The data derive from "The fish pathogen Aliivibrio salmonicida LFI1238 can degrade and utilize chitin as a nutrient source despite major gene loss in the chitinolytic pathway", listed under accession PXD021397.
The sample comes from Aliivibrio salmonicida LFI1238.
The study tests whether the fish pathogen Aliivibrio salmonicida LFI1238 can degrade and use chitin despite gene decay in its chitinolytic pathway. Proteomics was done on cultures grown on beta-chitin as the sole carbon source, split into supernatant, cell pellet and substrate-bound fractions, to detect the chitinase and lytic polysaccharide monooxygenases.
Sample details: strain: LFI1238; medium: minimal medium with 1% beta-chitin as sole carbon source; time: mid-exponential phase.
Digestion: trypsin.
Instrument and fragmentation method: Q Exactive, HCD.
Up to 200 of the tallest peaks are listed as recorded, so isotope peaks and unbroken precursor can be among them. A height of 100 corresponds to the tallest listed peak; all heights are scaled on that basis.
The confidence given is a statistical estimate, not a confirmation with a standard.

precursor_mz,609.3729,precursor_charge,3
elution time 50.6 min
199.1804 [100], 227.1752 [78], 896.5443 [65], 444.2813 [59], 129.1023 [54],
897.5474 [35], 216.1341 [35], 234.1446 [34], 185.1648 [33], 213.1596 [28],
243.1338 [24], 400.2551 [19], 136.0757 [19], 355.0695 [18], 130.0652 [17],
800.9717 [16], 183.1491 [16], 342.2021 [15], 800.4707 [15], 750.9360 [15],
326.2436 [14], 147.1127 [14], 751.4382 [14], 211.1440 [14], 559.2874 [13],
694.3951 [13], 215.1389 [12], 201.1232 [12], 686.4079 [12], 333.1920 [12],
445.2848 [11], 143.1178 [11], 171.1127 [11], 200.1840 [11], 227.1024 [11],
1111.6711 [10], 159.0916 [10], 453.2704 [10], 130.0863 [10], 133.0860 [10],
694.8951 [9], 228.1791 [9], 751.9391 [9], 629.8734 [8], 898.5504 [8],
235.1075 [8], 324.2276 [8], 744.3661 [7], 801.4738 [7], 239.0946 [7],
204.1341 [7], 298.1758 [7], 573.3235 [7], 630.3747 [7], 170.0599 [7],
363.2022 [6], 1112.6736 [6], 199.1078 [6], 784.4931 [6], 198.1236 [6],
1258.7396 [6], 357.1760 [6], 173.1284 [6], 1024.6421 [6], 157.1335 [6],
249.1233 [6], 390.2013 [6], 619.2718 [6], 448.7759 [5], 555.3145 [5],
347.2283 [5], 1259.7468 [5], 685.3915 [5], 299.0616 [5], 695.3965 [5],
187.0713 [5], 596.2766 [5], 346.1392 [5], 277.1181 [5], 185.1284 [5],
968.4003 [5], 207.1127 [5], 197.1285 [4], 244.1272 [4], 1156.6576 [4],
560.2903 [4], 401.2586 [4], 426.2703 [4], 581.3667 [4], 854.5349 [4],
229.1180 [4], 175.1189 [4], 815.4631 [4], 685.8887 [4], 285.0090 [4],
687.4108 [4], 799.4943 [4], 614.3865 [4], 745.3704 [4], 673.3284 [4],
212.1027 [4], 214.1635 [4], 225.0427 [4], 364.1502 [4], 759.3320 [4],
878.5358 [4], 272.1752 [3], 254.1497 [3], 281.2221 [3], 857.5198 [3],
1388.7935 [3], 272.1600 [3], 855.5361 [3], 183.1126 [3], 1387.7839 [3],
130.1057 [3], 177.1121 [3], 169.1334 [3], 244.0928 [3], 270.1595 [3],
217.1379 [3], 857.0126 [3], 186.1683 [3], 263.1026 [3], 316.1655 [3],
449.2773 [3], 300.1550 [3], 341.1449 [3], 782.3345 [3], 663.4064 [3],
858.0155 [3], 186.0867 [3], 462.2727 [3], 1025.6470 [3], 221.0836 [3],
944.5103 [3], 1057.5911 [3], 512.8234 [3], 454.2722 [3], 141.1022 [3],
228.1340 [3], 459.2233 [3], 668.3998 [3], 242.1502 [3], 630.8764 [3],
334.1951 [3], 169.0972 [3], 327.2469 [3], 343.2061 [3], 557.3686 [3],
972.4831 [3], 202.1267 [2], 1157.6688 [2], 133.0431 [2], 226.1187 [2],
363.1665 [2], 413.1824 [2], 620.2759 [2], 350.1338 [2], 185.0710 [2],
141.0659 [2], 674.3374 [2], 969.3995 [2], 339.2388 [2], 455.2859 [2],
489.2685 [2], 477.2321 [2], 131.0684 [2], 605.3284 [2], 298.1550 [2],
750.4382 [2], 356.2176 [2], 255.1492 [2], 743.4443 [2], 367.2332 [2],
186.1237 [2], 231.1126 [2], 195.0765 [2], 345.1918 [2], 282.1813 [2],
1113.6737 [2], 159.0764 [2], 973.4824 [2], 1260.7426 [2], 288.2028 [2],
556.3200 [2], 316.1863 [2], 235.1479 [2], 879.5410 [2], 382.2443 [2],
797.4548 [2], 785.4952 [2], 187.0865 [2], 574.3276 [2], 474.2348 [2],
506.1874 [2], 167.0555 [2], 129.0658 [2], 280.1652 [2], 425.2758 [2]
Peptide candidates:
- LLVLEFSKPILEPLSK | 0.99
PTMs: none
Elemental formula: C88H148N18O23
Calculated monoisotopic mass: 1825.0965 Da
Precursor mass error: +0.2 ppm
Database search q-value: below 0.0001
Protein: Ubiquinone/menaquinone biosynthesis C-methyltransferase UbiE (ubiE, B6EHA4)
Position in protein: 169-184
Species: Aliivibrio salmonicida
Residues whose order the peaks leave open: none
Interpreted peaks: a(2) (199.1804) | b(2) (227.1752) | y(8) (896.5443) | y(4) (444.2813) | y(1)-H2O (129.1023) | y(8) 13C (897.5474) | y(2)-H2O (216.1341) | y(2) (234.1446) | internal-LV-CO (185.1648) | internal-LV (213.1596) | internal-LE (243.1338) | y(14)(2+) 13C (800.9717) | internal-PI-CO (183.1491) | internal-VLE (342.2021) | y(14)(2+) (800.4707) | y(13)(2+) (750.9360) | b(3) (326.2436) | y(1) (147.1127) | y(13)(2+) 13C (751.4382) | internal-PI (211.1440) | y(12)(2+) (694.3951) | internal-LE-CO (215.1389) | internal-LS (201.1232) | y(6) (686.4079) | y(4) 13C (445.2848) | a(2) 13C (200.1840) | internal-EP (227.1024) | y(10) (1111.6711) | internal-PILE (453.2704) | y(1)-NH3 (130.0863) | y(12)(2+) 13C (694.8951) | b(2) 13C (228.1791) | y(13)(2+) 13C2 (751.9391) | y(11)(2+) (629.8734) | y(8) 13C2 (898.5504) | internal-FS (235.1075) | internal-PIL (324.2276) | y(14)(2+) 13C2 (801.4738) | internal-PLS (298.1758) | y(5) (573.3235) | y(11)(2+) 13C (630.3747) | internal-FSK (363.2022) | y(10) 13C (1112.6736) | internal-EP-CO (199.1078) | y(11) (1258.7396) | internal-LS-CO (173.1284) | y(9) (1024.6421) | internal-EF-CO (249.1233) | internal-LEF (390.2013) | y(8)(2+) (448.7759) | y(5)-H2O (555.3145) | y(3) (347.2283) | y(11) 13C (1259.7468) | y(12)-H2O(2+) (685.3915) | y(12)(2+) 13C2 (695.3965) | internal-EFS-H2O (346.1392) | internal-EF (277.1181) | internal-FS-CO (207.1127) | y(4)-H2O (426.2703) | y(12)-H2O(2+) 13C (685.8887) | y(6) 13C (687.4108) | y(7) (799.4943) | internal-LV 13C (214.1635) | internal-EFS (364.1502) | y(8)-H2O (878.5358) | y(15)(2+) 13C (857.5198) | y(12) 13C (1388.7935) | internal-LS-H2O (183.1126) | y(12) (1387.7839) | y(1)-H2O 13C (130.1057) | y(2)-H2O 13C (217.1379) | y(15)(2+) (857.0126) | internal-LV-CO 13C (186.1683) | y(8)(2+) 13C (449.2773) | internal-PILEPL (663.4064) | y(15)(2+) 13C2 (858.0155) | y(9) 13C (1025.6470) | y(9)(2+) (512.8234) | internal-PILE 13C (454.2722) | y(6)-H2O (668.3998) | y(11)(2+) 13C2 (630.8764) | b(3) 13C (327.2469) | internal-VLE 13C (343.2061) | internal-LS 13C (202.1267) | internal-KPI (339.2388) | internal-LVLE (455.2859) | internal-VLEF (489.2685) | internal-LEFS (477.2321) | internal-ILE (356.2176) | internal-FSK-H2O (345.1918) | y(10) 13C2 (1113.6737) | y(11) 13C2 (1260.7426) | y(5)-H2O 13C (556.3200) | y(2) 13C (235.1479) | y(8)-H2O 13C (879.5410) | y(5) 13C (574.3276) | internal-PLS-H2O (280.1652)
Probable second peptide in the scan: LGADFDYADLANPEWK, 3+, precursor 608.95. Ions: b(2) (171.1127) | b(3) (242.1502) | y(2) (333.1920) | b(4) (357.1760) | y(4) (559.2874) | b(6) (619.2718) | y(5) (673.3284) | y(6) (744.3661) | b(7) (782.3345) | b(9) (968.4003) | y(8) (972.4831)